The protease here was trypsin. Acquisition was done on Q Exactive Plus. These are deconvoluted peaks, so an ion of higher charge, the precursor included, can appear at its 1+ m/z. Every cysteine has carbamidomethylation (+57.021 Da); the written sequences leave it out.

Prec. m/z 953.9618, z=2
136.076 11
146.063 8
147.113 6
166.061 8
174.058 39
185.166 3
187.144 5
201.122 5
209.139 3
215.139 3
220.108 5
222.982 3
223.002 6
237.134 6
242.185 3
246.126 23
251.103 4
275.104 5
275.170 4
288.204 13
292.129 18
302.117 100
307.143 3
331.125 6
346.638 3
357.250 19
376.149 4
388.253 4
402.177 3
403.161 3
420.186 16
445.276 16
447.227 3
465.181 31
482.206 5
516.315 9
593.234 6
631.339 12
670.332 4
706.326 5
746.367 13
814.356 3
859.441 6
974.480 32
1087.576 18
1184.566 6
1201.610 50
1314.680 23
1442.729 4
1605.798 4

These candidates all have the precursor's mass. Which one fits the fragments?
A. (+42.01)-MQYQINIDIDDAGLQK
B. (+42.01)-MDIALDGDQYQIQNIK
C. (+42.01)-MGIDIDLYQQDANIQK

It's A: (+42.01)-MQYQINIDIDDAGLQK. Count the b and y ions that match: 19 for A, 3 for B and 4 for C.

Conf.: very high, 99%
What each peak is: imm(Y) = 136.076, a1 = 146.063, y1 = 147.113, b1 = 174.058, y2 = 275.170, int(QY) = 292.129, b2 = 302.117, y3 = 388.253, int(QYQ) = 420.186, y4 = 445.276, b3 = 465.181, y5 = 516.315, b4 = 593.234, y6 = 631.339, b5 = 706.326, y7 = 746.367, y8 = 859.441, y9 = 974.480, y10 = 1087.576, y11-NH3 = 1184.566, y11 = 1201.610, y12 = 1314.680, y13 = 1442.729, y14 = 1605.798